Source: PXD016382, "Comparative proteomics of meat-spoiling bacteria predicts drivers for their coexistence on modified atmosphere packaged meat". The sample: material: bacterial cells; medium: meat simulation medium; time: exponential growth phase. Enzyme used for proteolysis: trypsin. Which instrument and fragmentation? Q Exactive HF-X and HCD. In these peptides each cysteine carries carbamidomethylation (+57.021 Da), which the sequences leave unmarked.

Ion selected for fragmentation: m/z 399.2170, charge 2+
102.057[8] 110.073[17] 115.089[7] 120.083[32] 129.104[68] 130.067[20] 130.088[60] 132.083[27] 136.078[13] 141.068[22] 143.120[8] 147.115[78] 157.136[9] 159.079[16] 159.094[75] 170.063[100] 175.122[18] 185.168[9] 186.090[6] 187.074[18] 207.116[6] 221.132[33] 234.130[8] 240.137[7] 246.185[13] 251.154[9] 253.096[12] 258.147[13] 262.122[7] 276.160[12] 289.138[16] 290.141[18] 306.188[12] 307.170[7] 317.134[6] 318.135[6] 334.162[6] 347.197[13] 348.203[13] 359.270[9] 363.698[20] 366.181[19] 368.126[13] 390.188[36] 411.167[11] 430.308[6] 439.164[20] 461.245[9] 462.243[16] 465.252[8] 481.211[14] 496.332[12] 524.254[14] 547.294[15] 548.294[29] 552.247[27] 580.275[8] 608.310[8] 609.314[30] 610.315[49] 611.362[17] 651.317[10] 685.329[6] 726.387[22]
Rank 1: ADDHLVK
Assignment confidence: very high, 99%
Elemental formula: C34H56N10O12
Bonds covered: 6 of 6
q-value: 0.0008
Source protein: Small ribosomal subunit protein uS19 (rpsS, A0A1D2LH67)
Neutral mass: 796.419 Da
Order not shown by the fragments: none
Fragment annotation:
147.12,y1 +K
246.19,y2 +V
359.27,y3 +L
496.33,y4 +H
611.36,y5 +D
726.39,y6 +D
363.70,y6++
187.07,b2 +AD
439.16,b4 +DH
552.25,b5 +L
651.32,b6 +V
129.10,y1-H2O
130.09,y1-NH3
159.08,a2
411.17,a4
524.25,a5
366.18,internal DHL
368.13,internal DDH
465.25,internal DHLV
481.21,internal DDHL
110.07,H immonium